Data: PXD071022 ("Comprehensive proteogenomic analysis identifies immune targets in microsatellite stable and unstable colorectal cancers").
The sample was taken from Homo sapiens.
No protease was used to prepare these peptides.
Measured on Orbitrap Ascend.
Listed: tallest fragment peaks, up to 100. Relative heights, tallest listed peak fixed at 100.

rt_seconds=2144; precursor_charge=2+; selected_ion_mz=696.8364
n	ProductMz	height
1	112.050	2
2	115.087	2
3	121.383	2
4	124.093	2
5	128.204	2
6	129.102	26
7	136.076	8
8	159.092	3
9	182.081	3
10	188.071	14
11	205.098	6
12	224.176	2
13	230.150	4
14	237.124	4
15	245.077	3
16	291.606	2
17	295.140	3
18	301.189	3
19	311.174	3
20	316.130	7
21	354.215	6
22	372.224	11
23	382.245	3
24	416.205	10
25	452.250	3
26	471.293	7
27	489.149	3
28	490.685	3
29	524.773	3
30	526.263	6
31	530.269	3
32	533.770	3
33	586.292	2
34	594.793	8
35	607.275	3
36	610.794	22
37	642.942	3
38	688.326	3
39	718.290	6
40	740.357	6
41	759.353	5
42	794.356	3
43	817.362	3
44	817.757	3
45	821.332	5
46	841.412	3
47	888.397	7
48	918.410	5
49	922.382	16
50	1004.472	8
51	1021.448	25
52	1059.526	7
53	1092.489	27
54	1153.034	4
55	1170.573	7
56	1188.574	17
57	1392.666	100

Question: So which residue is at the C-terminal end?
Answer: Tryptophan [W].

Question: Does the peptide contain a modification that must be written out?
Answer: No, there is none to report.

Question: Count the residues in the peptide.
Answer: Peptide length = 12 residues.

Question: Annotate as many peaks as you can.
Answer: 1392.666 (prec), 1092.489 (y9), 1021.448 (y8), 610.794 (y10^2), 1188.574 (b11), 922.382 (y7), 372.224 (b4), 594.793 (b11^2), 1059.526 (b10), 471.293 (b5), 1170.573 (b11-H2O), 316.130 (y2-H2O), 354.215 (b4-H2O), 205.098 (y1), 821.332 (y6), 530.269 (b10^2), 688.326 (prec-NH3^2), 489.149 (int. DEDE), 301.189 (b3), 159.092 (immonium W)

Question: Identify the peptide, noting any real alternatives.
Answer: ATKAVTKDEDEW (prob. 99%)